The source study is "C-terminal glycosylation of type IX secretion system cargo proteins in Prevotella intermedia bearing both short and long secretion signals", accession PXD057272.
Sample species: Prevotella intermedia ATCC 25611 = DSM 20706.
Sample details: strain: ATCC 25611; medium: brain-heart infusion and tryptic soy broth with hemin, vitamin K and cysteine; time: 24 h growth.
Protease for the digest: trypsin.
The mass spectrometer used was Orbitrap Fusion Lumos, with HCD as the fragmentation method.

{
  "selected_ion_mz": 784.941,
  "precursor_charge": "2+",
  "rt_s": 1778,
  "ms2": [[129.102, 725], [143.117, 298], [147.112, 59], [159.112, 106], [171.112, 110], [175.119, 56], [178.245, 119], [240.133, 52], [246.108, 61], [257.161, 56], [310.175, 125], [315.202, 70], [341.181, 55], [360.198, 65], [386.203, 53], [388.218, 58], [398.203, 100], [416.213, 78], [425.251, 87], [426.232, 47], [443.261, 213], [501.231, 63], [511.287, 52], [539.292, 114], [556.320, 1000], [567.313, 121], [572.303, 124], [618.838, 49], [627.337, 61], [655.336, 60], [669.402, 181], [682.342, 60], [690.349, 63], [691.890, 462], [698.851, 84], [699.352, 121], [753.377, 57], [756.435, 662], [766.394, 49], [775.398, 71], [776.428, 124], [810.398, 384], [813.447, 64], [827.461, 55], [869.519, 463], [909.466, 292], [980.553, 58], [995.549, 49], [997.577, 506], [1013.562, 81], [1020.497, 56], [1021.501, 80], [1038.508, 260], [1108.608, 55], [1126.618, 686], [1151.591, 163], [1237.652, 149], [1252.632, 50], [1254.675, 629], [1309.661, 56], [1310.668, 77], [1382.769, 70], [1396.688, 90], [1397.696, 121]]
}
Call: SVKQEQLSIPVNAR - 0.70; SVKQEQISIPVNAR - 0.30
Observed mass: 1567.867 Da
Matched peaks for the leading candidate: 159.11 is a2, 175.12 is y1, 257.16 is KQ internal, 315.20 is b3, 360.20 is y3, 386.20 is KQE internal, 425.25 is b4-H2O, 426.23 is b4-NH3, 443.26 is b4, 539.29 is y5-NH3, 556.32 is y5, 572.30 is b5, 618.84 is y11-H2O++, 669.40 is y6, 691.89 is y12++, 756.44 is y7, 776.43 is prec-NH3++, 813.45 is b7, 869.52 is y8, 980.55 is y9-NH3, 995.55 is b9-H2O, 997.58 is y9, 1013.56 is b9, 1108.61 is y10-H2O, 1126.62 is y10, 1237.65 is y11-NH3, 1254.68 is y11, 1382.77 is y12